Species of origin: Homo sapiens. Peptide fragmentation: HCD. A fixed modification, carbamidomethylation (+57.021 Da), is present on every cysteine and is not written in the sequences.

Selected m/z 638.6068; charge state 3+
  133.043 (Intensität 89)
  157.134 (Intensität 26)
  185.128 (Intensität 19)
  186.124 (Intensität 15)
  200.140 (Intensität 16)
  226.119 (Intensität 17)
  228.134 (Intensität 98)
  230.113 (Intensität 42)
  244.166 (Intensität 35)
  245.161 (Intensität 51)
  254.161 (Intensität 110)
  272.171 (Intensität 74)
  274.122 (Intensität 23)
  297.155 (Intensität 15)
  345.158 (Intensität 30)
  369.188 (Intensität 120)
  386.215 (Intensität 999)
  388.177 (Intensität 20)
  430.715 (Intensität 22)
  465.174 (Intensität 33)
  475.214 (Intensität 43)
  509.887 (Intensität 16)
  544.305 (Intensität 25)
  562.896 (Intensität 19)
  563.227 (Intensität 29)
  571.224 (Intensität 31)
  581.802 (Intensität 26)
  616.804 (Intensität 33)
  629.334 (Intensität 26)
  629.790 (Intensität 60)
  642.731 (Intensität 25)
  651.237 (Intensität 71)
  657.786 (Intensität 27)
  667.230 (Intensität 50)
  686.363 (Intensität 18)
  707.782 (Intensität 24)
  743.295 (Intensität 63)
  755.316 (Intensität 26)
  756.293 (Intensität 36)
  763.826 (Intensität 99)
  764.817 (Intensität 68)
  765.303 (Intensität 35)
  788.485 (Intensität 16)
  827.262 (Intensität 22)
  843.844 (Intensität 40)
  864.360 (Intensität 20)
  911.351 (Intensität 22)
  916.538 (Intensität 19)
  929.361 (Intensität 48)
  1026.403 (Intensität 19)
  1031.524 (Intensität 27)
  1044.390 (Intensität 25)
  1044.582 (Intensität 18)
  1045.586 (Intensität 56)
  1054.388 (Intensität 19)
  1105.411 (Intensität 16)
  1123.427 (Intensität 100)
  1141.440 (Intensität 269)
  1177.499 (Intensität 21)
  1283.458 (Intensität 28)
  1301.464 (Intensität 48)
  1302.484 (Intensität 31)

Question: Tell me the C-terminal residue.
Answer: Asparagine (N).

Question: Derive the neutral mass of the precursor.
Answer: The m/z less the proton mass (1.00728), all multiplied by 3, is 1912.799 Da.

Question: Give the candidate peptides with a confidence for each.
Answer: [Carbamyl]-ALCPDHDSDSSGKDPRN [almost certain, 99%]

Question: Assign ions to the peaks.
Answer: immonium C(cam) at 133.043, int. GK at 186.124, a2+ at 200.140, b2+ at 228.134, int. PR at 254.161, int. LC at 274.122, y3-NH3+ at 369.188, y3+ at 386.215, y8++ at 430.715, int. PDHD at 465.174, y15+++ at 562.896, y15+++ M+1 at 563.227, y5+ at 629.334, y12++ at 657.786, int. PDHDSD at 667.230, y6+ at 686.363, y14-NH3++ at 755.316, b14-NH3++ at 756.293, y14++ at 763.826, y15++ at 843.844, b9+ at 1054.388, b10-H2O+ at 1123.427, y11+ at 1177.499